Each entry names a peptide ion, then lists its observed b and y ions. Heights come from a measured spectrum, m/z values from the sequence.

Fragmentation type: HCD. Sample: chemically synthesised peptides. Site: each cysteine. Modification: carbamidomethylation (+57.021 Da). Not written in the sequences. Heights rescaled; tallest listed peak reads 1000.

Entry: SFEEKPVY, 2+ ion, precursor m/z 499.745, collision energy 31
182.0812: 520 (y1)
235.1077: 540 (b2)
281.1496: 90 (y2)
364.1503: 100 (b3)
378.2024: 1000 (y3)
456.2291: 40 (y7++)
493.1929: 50 (b4)
506.2973: 270 (y4)
621.2878: 40 (b5)
635.3399: 260 (y5)
718.3406: 80 (b6)
764.3825: 730 (y6)
817.4091: 120 (b7)
911.4509: 30 (y7)

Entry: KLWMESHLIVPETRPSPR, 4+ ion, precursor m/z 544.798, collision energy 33
175.1190: 70 (y1)
242.1863: 90 (b2)
272.1717: 60 (y2)
357.2063: 710 (y6++)
456.2565: 130 (y4)
456.7234: 220 (b7++)
467.9369: 120 (y12+++)
470.2540: 420 (y8++)
496.9476: 100 (y13+++)
513.2655: 120 (b8++)
519.7881: 420 (y9++)
539.9617: 70 (y14+++)
569.8075: 70 (b9++)
576.3302: 1000 (y10++)
583.6419: 250 (y15+++)
619.3417: 40 (b10++)
632.8723: 740 (y11++)
645.6683: 550 (y16+++)
683.3630: 320 (y17+++)
688.3487: 80 (b5)
701.4017: 160 (y12++)
744.9177: 190 (y13++)
775.3807: 110 (b6)
809.4390: 320 (y14++)
874.9592: 220 (y15++)
912.4396: 130 (b7)
939.5007: 70 (y8)

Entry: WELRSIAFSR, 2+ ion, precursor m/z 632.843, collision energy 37
175.1190: 440 (y1)
262.1510: 60 (y2)
316.1292: 200 (b2)
409.2194: 50 (y3)
418.7405: 40 (y7++)
429.2133: 20 (b3)
475.2825: 1000 (y8++)
480.2565: 160 (y4)
539.8038: 40 (y9++)
545.7877: 10 (b9++)
585.3143: 70 (b4)
593.3406: 130 (y5)
672.3464: 40 (b5)
680.3726: 380 (y6)
785.4304: 40 (b6)
856.4676: 180 (b7)
1003.5359: 90 (b8)
1090.5680: 60 (b9)

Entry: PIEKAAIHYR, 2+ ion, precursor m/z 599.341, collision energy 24
175.1190: 300 (y1)
211.1441: 370 (b2)
338.1823: 180 (y2)
340.1867: 460 (b3)
468.2816: 460 (b4)
475.2412: 260 (y3)
494.2722: 580 (y8++)
550.8142: 340 (y9++)
659.3624: 580 (y5)
723.4399: 230 (b7)
730.3995: 1000 (y6)
858.4944: 360 (y7)
860.4988: 190 (b8)
987.5370: 810 (y8)

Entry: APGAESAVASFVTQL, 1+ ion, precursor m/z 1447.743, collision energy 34
169.0972: 50 (b2)
226.1186: 450 (b3)
260.1605: 50 (y2)
297.1557: 220 (b4)
361.2082: 80 (y3)
426.1983: 390 (b5)
513.2303: 860 (b6)
584.2675: 770 (b7)
683.3359: 1000 (b8)
754.3730: 280 (b9)
841.4050: 120 (b10)
988.4734: 110 (b11)
1087.5419: 50 (b12)

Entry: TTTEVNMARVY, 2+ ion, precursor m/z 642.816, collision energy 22
182.0812: 120 (y1)
203.1026: 420 (b2)
281.1496: 180 (y2)
304.1503: 30 (b3)
426.7234: 20 (y7++)
433.1929: 260 (b4)
437.2507: 210 (y3)
502.7451: 350 (b9++)
508.2878: 330 (y4)
532.2613: 170 (b5)
541.7686: 280 (y9++)
552.2793: 250 (b10++)
592.2924: 50 (y10++)
639.3283: 250 (y5)
646.3043: 60 (b6)
753.3712: 1000 (y6)
777.3447: 50 (b7)
848.3818: 30 (b8)
852.4396: 600 (y7)
981.4822: 320 (y8)
1004.4830: 210 (b9)
1082.5299: 670 (y9)
1103.5514: 90 (b10)
1183.5776: 10 (y10)

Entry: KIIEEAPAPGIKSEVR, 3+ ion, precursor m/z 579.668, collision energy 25
175.1190: 18 (y1)
242.1863: 89 (b2)
274.1874: 179 (y2)
355.2704: 54 (b3)
391.2263: 36 (b7++)
443.2613: 322 (y8++)
484.3130: 36 (b4)
490.2620: 71 (y4)
527.3062: 179 (y10++)
562.8248: 143 (y11++)
613.3555: 36 (b5)
618.3569: 107 (y5)
627.3461: 161 (y12++)
684.3926: 125 (b6)
691.8674: 322 (y13++)
732.4089: 143 (b14++)
748.4094: 1000 (y14++)
788.4625: 54 (y7)
804.9514: 375 (y15++)
852.4825: 143 (b8)
885.5153: 125 (y8)
1006.5568: 36 (b10)
1053.6051: 107 (y10)
1119.6409: 36 (b11)

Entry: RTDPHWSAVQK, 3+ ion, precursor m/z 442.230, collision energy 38
147.1128: 90 (y1)
275.1714: 60 (y2)
304.1510: 50 (b5++)
373.1830: 1000 (b3)
374.2398: 30 (y3)
397.1906: 40 (b6++)
428.2272: 50 (y7++)
440.7067: 70 (b7++)
445.2769: 20 (y4)
470.2358: 100 (b4)
476.2252: 30 (b8++)
532.3090: 80 (y5)
607.2947: 170 (b5)
718.3882: 80 (y6)
855.4471: 10 (y7)

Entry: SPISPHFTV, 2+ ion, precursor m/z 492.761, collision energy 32
110.0706: 200 (imm H)
118.0863: 90 (y1)
185.0921: 1000 (b2)
219.1339: 410 (y2)
298.1761: 290 (b3)
310.1635: 210 (b6++)
366.2024: 80 (y3)
383.6978: 90 (b7++)
385.2082: 120 (b4)
400.7187: 20 (y7++)
434.2216: 60 (b8++)
449.2451: 620 (y8++)
482.2609: 30 (b5)
503.2613: 820 (y4)
600.3140: 760 (y5)
619.3198: 250 (b6)
687.3461: 640 (y6)
766.3882: 40 (b7)
800.4301: 360 (y7)
867.4359: 20 (b8)
897.4828: 50 (y8)